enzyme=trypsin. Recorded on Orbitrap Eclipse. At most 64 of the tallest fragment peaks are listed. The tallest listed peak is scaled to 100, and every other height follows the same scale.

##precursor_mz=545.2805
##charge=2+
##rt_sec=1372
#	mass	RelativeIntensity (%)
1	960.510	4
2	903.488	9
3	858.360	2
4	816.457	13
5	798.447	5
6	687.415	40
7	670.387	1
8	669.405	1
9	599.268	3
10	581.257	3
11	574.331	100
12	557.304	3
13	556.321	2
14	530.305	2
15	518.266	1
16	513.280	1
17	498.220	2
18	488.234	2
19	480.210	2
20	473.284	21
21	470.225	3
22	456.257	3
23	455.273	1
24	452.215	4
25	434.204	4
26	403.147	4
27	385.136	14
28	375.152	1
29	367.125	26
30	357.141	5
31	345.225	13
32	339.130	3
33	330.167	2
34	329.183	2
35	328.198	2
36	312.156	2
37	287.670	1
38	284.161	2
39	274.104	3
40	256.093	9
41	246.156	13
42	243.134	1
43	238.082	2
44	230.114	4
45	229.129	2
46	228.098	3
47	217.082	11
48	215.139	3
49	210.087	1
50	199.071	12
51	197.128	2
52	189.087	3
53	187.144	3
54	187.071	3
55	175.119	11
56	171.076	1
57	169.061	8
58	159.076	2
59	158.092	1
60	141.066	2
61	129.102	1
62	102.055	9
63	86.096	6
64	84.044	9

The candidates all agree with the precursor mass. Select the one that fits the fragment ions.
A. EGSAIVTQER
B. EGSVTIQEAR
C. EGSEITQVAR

C fits best.

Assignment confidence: 99%
What each peak is: {"immonium E-H2O": 84.044, "immonium L/I": 86.096, "a1": 102.055, "y1-NH3": 158.092, "a2": 159.076, "b2-H2O": 169.061, "y1": 175.119, "b2": 187.071, "internal IT-CO": 187.144, "internal SE-CO": 189.087, "internal IT-H2O": 197.128, "internal SE-H2O": 199.071, "internal IT": 215.139, "internal SE": 217.082, "y2-NH3": 229.129, "internal TQ": 230.114, "internal EI": 243.134, "y2": 246.156, "b3-H2O": 256.093, "b3": 274.104, "y5^2": 287.670, "internal SEI-H2O": 312.156, "y3-NH3": 328.198, "internal TQV": 329.183, "internal SEI": 330.167, "y3": 345.225, "a4": 375.152, "b4-H2O": 385.136, "b4": 403.147, "y4-H2O": 455.273, "y4-NH3": 456.257, "y4": 473.284, "b5-H2O": 498.220, "y5-H2O": 556.321, "y5-NH3": 557.304, "y5": 574.331, "b6-H2O": 599.268, "y6-H2O": 669.405, "y6-NH3": 670.387, "y6": 687.415, "y7-H2O": 798.447, "y7": 816.457, "y8": 903.488, "y9": 960.510}